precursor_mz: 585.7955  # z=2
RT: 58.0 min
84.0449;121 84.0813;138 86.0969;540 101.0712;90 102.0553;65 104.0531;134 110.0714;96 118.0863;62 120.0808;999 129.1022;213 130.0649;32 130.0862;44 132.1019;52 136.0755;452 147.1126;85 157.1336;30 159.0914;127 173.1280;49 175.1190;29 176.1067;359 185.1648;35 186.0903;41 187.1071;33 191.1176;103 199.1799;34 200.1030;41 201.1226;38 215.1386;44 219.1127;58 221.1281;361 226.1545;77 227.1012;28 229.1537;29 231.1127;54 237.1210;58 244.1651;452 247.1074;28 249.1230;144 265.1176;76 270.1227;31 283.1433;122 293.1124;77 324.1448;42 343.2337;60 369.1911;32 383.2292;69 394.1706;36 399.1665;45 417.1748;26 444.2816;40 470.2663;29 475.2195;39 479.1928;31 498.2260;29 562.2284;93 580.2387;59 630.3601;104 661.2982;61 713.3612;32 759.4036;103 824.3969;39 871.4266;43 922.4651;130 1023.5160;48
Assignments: y1 = 147.1126, y2 = 244.1651, y3 = 343.2337, y4 = 444.2816, y5 = 630.3601, y6 = 759.4036, y7 = 922.4651, y8 = 1023.5160, b2 = 249.1230, y1-H2O = 129.1022, y1-NH3 = 130.0862, y2-H2O = 226.1545, b2-H2O = 231.1127, a2 = 221.1281, int. TV-CO = 173.1280, int. TV = 201.1226, int. TY-CO = 237.1210, int. TY-H2O = 247.1074, int. TY = 265.1176, int. YE = 293.1124, int. EWT-H2O = 399.1665, int. EWT = 417.1748, int. YEW = 479.1928, int. TYEW = 580.2387, imm E-H2O = 84.0449, imm K-NH3 = 84.0813, imm E = 102.0553, imm F = 120.0808, imm Y = 136.0755, imm W = 159.0914
Putative peptide: FTYEWTVPK
Estimated confidence: almost certain
Theoretical neutral mass: 1169.5757 Da
Bonds covered: 8 of 8
Measured neutral mass: 1169.576 Da
Specificity: one end was not made by the enzyme

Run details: Species: Homo sapiens. Sample details: material: healthy skin; clinical group: healthy volunteer. Enzyme: trypsin. Instrument = Q Exactive; fragmentation = HCD.